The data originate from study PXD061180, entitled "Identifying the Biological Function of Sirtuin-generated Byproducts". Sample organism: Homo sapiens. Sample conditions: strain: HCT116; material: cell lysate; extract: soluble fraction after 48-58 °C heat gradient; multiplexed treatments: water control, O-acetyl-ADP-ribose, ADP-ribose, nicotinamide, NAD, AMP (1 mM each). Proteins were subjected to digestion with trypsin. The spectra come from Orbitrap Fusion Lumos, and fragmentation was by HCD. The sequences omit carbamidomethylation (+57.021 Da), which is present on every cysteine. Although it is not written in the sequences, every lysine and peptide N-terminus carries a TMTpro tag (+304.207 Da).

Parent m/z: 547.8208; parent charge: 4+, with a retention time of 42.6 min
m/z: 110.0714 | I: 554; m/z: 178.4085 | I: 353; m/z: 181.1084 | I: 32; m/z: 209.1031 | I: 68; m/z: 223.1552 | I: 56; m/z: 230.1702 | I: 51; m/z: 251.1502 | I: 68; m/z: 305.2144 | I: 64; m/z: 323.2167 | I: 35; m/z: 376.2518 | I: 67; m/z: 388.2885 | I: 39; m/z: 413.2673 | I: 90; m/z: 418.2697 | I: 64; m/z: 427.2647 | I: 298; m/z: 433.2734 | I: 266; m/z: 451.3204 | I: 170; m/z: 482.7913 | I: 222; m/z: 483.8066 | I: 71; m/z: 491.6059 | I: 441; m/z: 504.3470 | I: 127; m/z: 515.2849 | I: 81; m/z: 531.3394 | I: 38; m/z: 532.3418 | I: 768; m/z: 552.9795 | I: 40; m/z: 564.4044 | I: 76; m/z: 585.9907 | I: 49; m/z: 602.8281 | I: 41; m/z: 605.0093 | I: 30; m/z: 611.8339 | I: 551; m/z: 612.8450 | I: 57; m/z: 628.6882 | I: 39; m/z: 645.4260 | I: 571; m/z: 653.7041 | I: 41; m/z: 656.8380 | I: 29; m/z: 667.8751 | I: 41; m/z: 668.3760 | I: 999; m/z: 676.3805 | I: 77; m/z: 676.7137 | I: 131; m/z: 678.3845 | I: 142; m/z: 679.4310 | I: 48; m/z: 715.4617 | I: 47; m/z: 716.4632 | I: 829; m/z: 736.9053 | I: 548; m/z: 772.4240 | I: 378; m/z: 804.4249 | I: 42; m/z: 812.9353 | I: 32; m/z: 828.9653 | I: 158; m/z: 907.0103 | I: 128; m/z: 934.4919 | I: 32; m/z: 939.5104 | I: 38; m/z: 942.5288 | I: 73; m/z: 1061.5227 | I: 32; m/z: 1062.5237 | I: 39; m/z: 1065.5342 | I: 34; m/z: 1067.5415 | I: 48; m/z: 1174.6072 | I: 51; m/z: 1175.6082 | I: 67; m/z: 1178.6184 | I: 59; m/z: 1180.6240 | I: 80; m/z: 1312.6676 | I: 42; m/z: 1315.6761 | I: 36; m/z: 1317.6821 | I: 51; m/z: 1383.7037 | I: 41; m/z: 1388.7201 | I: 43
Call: AGVLAHLEEERDLK 99%
Monoisotopic mass: 2187.2509 Da
Matched intensity: 80%
Backbone bonds with an ion: 12 of 13
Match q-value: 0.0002
Observed mass: 2187.254 Da
Peaks accounted for:
m/z: 110.0714 | I: 554 "imm. H"; m/z: 178.4085 | I: 353 "?"; m/z: 181.1084 | I: 32 "internal-AH-CO"; m/z: 209.1031 | I: 68 "internal-AH"; m/z: 223.1552 | I: 56 "internal-HL-CO"; m/z: 230.1702 | I: 51 "?"; m/z: 251.1502 | I: 68 "internal-HL"; m/z: 305.2144 | I: 64 "cleaved tag"; m/z: 323.2167 | I: 35 "?"; m/z: 376.2518 | I: 67 "b1"; m/z: 388.2885 | I: 39 "?"; m/z: 413.2673 | I: 90 "?"; m/z: 418.2697 | I: 64 "y4²⁺"; m/z: 427.2647 | I: 298 "b6²⁺"; m/z: 433.2734 | I: 266 "b2"; m/z: 451.3204 | I: 170 "y1"; m/z: 482.7913 | I: 222 "y5²⁺"; m/z: 483.8066 | I: 71 "b7²⁺"; m/z: 491.6059 | I: 441 "y9³⁺"; m/z: 504.3470 | I: 127 "a3"; m/z: 515.2849 | I: 81 "y10³⁺"; m/z: 531.3394 | I: 38 "?"; m/z: 532.3418 | I: 768 "b3"; m/z: 552.9795 | I: 40 "y11³⁺"; m/z: 564.4044 | I: 76 "y2"; m/z: 585.9907 | I: 49 "?"; m/z: 602.8281 | I: 41 "y7-H2O²⁺"; m/z: 605.0093 | I: 30 "y13³⁺"; m/z: 611.8339 | I: 551 "y7²⁺"; m/z: 612.8450 | I: 57 "b9²⁺"; m/z: 628.6882 | I: 39 "?"; m/z: 645.4260 | I: 571 "b4"; m/z: 653.7041 | I: 41 "?"; m/z: 656.8380 | I: 29 "?"; m/z: 667.8751 | I: 41 "?"; m/z: 668.3760 | I: 999 "y8²⁺"; m/z: 676.3805 | I: 77 "?"; m/z: 676.7137 | I: 131 "?"; m/z: 678.3845 | I: 142 "?"; m/z: 679.4310 | I: 48 "y3"; m/z: 715.4617 | I: 47 "?"; m/z: 716.4632 | I: 829 "b5"; m/z: 736.9053 | I: 548 "y9²⁺"; m/z: 772.4240 | I: 378 "y10²⁺"; m/z: 804.4249 | I: 42 "b12-NH3²⁺"; m/z: 812.9353 | I: 32 "b12²⁺"; m/z: 828.9653 | I: 158 "y11²⁺"; m/z: 907.0103 | I: 128 "y13²⁺"; m/z: 934.4919 | I: 32 "?"; m/z: 939.5104 | I: 38 "?"; m/z: 942.5288 | I: 73 "?"; m/z: 1061.5227 | I: 32 "?"; m/z: 1062.5237 | I: 39 "?"; m/z: 1065.5342 | I: 34 "?"; m/z: 1067.5415 | I: 48 "?"; m/z: 1174.6072 | I: 51 "?"; m/z: 1175.6082 | I: 67 "?"; m/z: 1178.6184 | I: 59 "?"; m/z: 1180.6240 | I: 80 "?"; m/z: 1312.6676 | I: 42 "?"; m/z: 1315.6761 | I: 36 "?"; m/z: 1317.6821 | I: 51 "?"; m/z: 1383.7037 | I: 41 "?"; m/z: 1388.7201 | I: 43 "?"